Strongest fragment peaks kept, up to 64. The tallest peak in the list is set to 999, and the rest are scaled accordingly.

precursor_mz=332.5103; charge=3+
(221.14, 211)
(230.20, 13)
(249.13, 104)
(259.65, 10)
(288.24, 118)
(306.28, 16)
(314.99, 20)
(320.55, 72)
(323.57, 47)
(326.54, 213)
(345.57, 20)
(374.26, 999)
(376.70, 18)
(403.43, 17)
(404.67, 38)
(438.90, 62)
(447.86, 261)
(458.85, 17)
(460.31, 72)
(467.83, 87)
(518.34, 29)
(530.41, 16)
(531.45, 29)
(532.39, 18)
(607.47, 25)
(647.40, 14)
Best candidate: TFTKDDIR
Reliability: almost certain
Formula: C43H70N12O15 | Calculated mass: 994.5084 Da | Error: +0.7 ppm | Cleavages seen: 4 of 7 | Measured neutral mass: 994.509 Da | Order taken from the database: T3-K4, I7-R8
Labelled peaks:
221.14  a2
249.13  b2
288.24  y2
326.54  p-H2O^3
374.26  y6^2
438.90  y7-H2O^2
447.86  y7^2
460.31  b4-H2O
518.34  y4

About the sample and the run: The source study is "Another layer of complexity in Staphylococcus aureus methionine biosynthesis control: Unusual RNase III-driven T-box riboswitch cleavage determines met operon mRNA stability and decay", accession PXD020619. Organism of origin: Staphylococcus aureus subsp. aureus str. Newman. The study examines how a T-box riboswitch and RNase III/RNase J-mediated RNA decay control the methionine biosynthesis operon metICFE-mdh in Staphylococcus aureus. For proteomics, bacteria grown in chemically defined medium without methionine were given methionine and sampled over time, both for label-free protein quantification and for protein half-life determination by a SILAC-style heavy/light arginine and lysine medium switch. Experimental condition: strain: Newman; material: cells; medium: chemically defined medium without methionine; treatment: methionine addition after methionine deprivation; dose: 10 mM methionine. Digestion enzyme: trypsin. Expect fragment mass errors of up to 0.5 m/z.